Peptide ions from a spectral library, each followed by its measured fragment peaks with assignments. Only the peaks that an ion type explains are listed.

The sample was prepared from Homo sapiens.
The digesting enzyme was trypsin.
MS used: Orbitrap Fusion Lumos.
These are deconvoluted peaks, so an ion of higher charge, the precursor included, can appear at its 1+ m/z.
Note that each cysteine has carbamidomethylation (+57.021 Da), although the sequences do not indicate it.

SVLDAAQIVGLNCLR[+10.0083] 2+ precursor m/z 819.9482
187.1080=18 b2
298.2130=9 y2
539.2837=16 b6-H2O
742.3909=100 y6
780.4240=9 b8-H2O
841.4594=80 y7
1065.5815=11 y9-NH3
1082.6038=43 y9
1153.6378=36 y10
1452.7849=9 y13
Certainty: 99%

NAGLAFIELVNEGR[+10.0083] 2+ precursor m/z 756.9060
158.0923=9 a2
186.0873=31 b2
242.1488=11 y2
243.1087=36 b3
328.1974=4 a4
356.1930=17 b4
427.2305=10 b5
485.2352=11 y4
557.2734=12 b6-NH3
574.2950=4 b6
584.3032=13 y5
697.3858=17 y6
826.4296=46 y7
939.5139=60 y8
1086.5824=100 y9
1157.6194=100 y10
1270.6976=7 y11
1327.7283=29 y12
Certainty: 99%

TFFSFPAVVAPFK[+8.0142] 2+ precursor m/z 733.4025
120.0809=20 imm(F)
155.1270=6 y1
221.1285=67 a2
249.1236=38 b2
399.2489=28 y3
418.7593=8 y8²⁺
438.2702=8 internal PAVVA
465.2129=9 b4-H2O
569.3558=9 y5
836.5150=100 y8
983.5788=19 y9
1070.6149=29 y10
1217.6832=32 y11
Certainty: 99%